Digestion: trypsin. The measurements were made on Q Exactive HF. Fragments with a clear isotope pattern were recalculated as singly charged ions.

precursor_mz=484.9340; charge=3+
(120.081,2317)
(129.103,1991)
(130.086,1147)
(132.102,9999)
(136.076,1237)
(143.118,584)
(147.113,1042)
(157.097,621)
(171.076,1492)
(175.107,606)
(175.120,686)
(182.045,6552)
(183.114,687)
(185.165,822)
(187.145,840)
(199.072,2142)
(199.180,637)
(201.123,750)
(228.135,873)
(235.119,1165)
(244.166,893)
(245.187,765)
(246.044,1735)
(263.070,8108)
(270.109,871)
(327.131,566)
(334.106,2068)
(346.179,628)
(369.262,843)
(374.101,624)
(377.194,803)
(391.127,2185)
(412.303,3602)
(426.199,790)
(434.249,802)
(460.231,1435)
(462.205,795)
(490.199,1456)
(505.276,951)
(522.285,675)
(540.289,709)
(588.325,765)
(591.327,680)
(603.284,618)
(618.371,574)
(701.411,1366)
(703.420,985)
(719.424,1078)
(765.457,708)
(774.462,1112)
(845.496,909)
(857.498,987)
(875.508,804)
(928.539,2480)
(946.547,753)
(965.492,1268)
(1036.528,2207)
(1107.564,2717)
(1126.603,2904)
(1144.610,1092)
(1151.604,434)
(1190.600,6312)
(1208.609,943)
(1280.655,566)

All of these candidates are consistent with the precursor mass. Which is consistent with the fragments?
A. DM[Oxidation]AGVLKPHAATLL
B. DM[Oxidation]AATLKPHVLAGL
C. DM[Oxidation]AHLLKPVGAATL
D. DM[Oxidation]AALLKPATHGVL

A fits best.

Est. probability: 99%
Interpreted peaks:
132.102 → y1
199.072 → b2-CH4SO
228.135 → internal AGV
245.187 → y2
263.070 → b2
270.109 → b3-CH4SO
327.131 → b4-CH4SO
334.106 → b3
377.194 → internal PHAA
391.127 → b4
426.199 → b5-CH4SO
434.249 → internal KPHA
462.205 → a5
490.199 → b5
591.327 → internal PHAATL
603.284 → b6
965.492 → b9
1036.528 → b10
1107.564 → b11
1144.610 → b12-CH4SO
1190.600 → b12-H2O
1208.609 → b12